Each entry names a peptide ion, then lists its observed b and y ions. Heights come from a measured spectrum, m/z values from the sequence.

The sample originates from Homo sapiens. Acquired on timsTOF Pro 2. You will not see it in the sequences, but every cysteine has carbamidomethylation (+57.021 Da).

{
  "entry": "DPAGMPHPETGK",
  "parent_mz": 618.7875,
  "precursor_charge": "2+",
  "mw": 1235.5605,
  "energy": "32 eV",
  "peaks": {"284.12": [39, "b3"], "305.18": [57, "y3"], "341.15": [65, "b4"], "434.22": [23, "y4"], "472.19": [34, "b5"], "531.28": [100, "y5"], "668.34": [39, "y6"], "706.30": [19, "b7"], "765.39": [81, "y7"], "803.35": [20, "b8"], "896.43": [42, "y8"], "953.45": [30, "y9"], "1024.49": [10, "y10"], "1121.54": [19, "y11"]}
}

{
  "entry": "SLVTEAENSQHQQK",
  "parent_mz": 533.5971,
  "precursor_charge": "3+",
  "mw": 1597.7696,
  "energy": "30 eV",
  "peaks": {"401.24": [42, "b4"], "403.23": [22, "y3"], "499.74": [53, "y8²⁺"], "535.25": [44, "y9²⁺"], "540.29": [43, "y4"], "599.78": [100, "y10²⁺"], "650.30": [87, "y11²⁺"], "668.35": [29, "y5"], "699.83": [65, "y12²⁺"], "755.38": [45, "y6"], "756.38": [87, "y13²⁺"], "869.42": [50, "y7"], "998.47": [26, "y8"], "1069.50": [40, "y9"], "1198.54": [29, "y10"]}
}

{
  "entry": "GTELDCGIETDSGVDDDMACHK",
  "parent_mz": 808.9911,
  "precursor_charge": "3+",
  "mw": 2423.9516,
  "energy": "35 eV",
  "peaks": {"284.17": [41, "y2"], "288.12": [48, "b3"], "323.64": [46, "y5²⁺"], "401.20": [44, "b4"], "444.20": [8, "y3"], "496.18": [48, "y8²⁺"], "515.24": [41, "y4"], "516.23": [57, "b5"], "574.23": [19, "y10²⁺"], "617.74": [36, "y11²⁺"], "646.28": [39, "y5"], "675.26": [40, "y12²⁺"], "676.26": [21, "b6"], "725.78": [31, "y13²⁺"], "761.31": [18, "y6"], "790.30": [40, "y14²⁺"], "846.37": [8, "b8"], "846.85": [46, "y15²⁺"], "875.36": [35, "y16²⁺"], "955.37": [17, "y17²⁺"], "975.41": [41, "b9"], "991.36": [18, "y8"], "1012.89": [100, "y18²⁺"], "1069.43": [36, "y19²⁺"], "1076.46": [21, "b10"], "1090.43": [10, "y9"], "1133.95": [38, "y20²⁺"], "1147.45": [8, "y10"], "1278.52": [18, "b12"]}
}

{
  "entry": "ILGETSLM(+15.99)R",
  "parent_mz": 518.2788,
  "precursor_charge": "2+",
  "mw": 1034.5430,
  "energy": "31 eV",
  "peaks": {"227.18": [18, "b2"], "284.20": [11, "b3"], "322.15": [17, "y2"], "435.24": [41, "y3"], "514.29": [5, "b5"], "522.27": [22, "y4"], "623.32": [19, "y5"], "752.36": [11, "y6"], "809.38": [100, "y7"], "922.47": [5, "y8"]}
}

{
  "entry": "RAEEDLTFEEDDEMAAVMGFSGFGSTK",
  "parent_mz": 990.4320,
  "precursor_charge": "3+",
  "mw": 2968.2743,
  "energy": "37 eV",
  "peaks": {"248.16": [26, "y2"], "335.19": [53, "y3"], "392.21": [22, "y4"], "486.23": [10, "b4"], "509.74": [46, "y10²⁺"], "539.28": [29, "y5"], "596.30": [25, "y6"], "601.26": [37, "b5"], "668.29": [68, "b11²⁺"], "683.34": [41, "y7"], "714.34": [38, "b6"], "725.80": [41, "b12²⁺"], "760.35": [26, "y15²⁺"], "790.32": [40, "b13²⁺"], "815.39": [21, "b7"], "830.40": [20, "y8"], "855.84": [37, "b14²⁺"], "887.43": [100, "y9"], "891.36": [26, "b15²⁺"], "926.88": [74, "b16²⁺"], "976.41": [41, "b17²⁺"], "1018.47": [52, "y10"], "1041.94": [33, "b18²⁺"], "1070.45": [22, "b19²⁺"], "1091.50": [19, "b9"], "1117.53": [33, "y11"], "1143.98": [35, "b20²⁺"], "1188.57": [10, "y12"], "1259.61": [11, "y13"], "1289.54": [29, "b23²⁺"], "1318.05": [33, "b24²⁺"]}
}

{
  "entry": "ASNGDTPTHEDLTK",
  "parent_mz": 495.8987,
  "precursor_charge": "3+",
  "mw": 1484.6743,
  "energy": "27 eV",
  "peaks": {"248.16": [15, "y2"], "361.24": [40, "y3"], "371.69": [56, "y6²⁺"], "470.74": [61, "y8²⁺"], "521.26": [53, "y9²⁺"], "578.78": [59, "y10²⁺"], "605.31": [15, "y5"], "607.29": [100, "y11²⁺"], "664.31": [83, "y12²⁺"], "670.29": [59, "b13²⁺"], "707.83": [57, "y13²⁺"], "742.37": [15, "y6"], "843.42": [52, "y7"], "940.47": [33, "y8"]}
}

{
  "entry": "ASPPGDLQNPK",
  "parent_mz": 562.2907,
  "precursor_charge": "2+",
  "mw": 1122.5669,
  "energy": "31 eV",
  "peaks": {"244.17": [57, "y2"], "358.21": [22, "y3"], "486.27": [32, "y4"], "599.35": [12, "y5"], "714.38": [22, "y6"], "771.40": [100, "y7"], "868.45": [68, "y8"], "965.51": [41, "y9"]}
}

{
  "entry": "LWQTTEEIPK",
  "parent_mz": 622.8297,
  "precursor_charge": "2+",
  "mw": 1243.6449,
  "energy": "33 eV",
  "peaks": {"244.17": [52, "y2"], "300.17": [100, "b2"], "357.25": [33, "y3"], "428.23": [54, "b3"], "486.29": [16, "y4"], "529.28": [30, "b4"], "615.33": [67, "y5"], "630.32": [19, "b5"], "716.38": [52, "y6"], "759.37": [35, "b6"], "817.43": [56, "y7"], "888.41": [23, "b7"], "945.49": [59, "y8"], "1001.49": [31, "b8"], "1131.57": [9, "y9"]}
}

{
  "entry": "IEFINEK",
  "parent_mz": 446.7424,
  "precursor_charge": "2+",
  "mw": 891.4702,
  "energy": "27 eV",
  "peaks": {"243.13": [48, "b2"], "276.16": [10, "y2"], "390.20": [65, "y3"], "390.20": [100, "b3"], "503.28": [46, "y4"], "503.29": [10, "b4"], "650.35": [93, "y5"], "779.39": [66, "y6"]}
}

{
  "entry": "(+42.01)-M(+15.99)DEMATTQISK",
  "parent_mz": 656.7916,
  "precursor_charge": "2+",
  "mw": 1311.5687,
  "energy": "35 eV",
  "peaks": {"234.14": [36, "y2"], "305.08": [56, "b2"], "347.23": [17, "y3"], "434.12": [15, "b3"], "475.29": [25, "y4"], "565.16": [22, "b4"], "576.34": [14, "y5"], "636.20": [7, "b5"], "677.38": [22, "y6"], "748.42": [100, "y7"], "879.46": [57, "y8"], "1123.53": [14, "y10"]}
}

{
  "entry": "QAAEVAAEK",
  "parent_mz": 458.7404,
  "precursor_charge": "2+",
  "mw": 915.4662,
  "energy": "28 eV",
  "peaks": {"271.14": [100, "b3"], "276.16": [90, "y2"], "347.19": [67, "y3"], "400.18": [50, "b4"], "418.23": [81, "y4"], "517.30": [23, "y5"], "641.33": [44, "b7"], "646.34": [21, "y6"], "717.38": [54, "y7"], "788.41": [21, "y8"]}
}

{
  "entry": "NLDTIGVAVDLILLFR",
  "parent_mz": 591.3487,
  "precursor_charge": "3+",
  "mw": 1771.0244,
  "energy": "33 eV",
  "peaks": {"343.16": [77, "b3"], "435.27": [36, "y3"], "444.21": [62, "b4"], "548.36": [29, "y4"], "557.29": [32, "b5"], "614.31": [46, "b6"], "661.44": [49, "y5"], "713.38": [51, "b7"], "774.52": [48, "y6"], "889.55": [100, "y7"], "988.62": [44, "y8"], "1215.75": [35, "y11"]}
}